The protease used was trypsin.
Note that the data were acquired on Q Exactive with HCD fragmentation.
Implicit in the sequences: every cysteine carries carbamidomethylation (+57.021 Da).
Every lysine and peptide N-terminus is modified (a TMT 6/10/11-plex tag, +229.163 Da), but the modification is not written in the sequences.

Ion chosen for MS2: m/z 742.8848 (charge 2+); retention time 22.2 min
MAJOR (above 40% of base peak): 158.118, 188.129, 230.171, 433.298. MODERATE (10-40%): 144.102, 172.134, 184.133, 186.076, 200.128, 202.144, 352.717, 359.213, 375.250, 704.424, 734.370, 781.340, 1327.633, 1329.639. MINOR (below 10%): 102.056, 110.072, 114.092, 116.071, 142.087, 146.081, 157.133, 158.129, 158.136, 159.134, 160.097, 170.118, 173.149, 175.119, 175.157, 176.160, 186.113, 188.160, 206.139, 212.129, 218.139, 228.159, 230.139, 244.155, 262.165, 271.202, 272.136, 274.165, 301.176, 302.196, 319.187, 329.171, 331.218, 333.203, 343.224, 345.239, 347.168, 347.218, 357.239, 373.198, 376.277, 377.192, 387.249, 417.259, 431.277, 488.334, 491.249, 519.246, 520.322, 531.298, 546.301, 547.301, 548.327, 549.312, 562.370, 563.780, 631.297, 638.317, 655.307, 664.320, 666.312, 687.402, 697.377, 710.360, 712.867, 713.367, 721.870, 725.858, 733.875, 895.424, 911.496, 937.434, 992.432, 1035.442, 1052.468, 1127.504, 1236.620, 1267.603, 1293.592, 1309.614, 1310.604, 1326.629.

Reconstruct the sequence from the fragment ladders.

From precursor m/z 742.8848 and charge 2+, the neutral mass comes to 1483.755 Da.

y series | from C-terminus | start H2O + H+ (19.018):
y1 376.277: +357.259 = K(+229.16)
y2 433.298: +57.021 = G
y3 548.327: +115.029 = D
y4 704.424: +156.097 = R
How far from the last y ion to MH+? 780.34 = residues left unassigned

b-ion series, N-terminus onward, starting at 1.007 (a proton):
b1 359.213: +358.206 = E with the terminal +229.16
b2 519.246: +160.033 = C(+57.02)
b3 666.312: +147.066 = F
b4 781.340: +115.028 = D
b5 937.434: +156.094 = R
b6 1052.468: +115.034 = D
How far from the last b ion to MH+ minus water? 414.28 = a gap that fits G + K(+229.16) (order open)

The sequence assigned to this spectrum is ECFDRDGK, and its computed mass is 1483.750 Da.

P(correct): 0.99
Fragment annotation: {"Imm-E": 102.056, "whole tag": 230.171, "a1": 331.218, "y4^2": 352.717, "b1": 359.213, "y1": 376.277, "y2": 433.298, "a2": 491.249, "b2": 519.246, "y3-NH3": 531.298, "y3": 548.327, "y7^2": 563.780, "a3": 638.317, "b3": 666.312, "y4-NH3": 687.402, "y4": 704.424, "precursor-H2O^2": 733.875, "precursor-NH3^2": 734.370, "b4": 781.340, "b5": 937.434, "b6-NH3": 1035.442, "b6": 1052.468}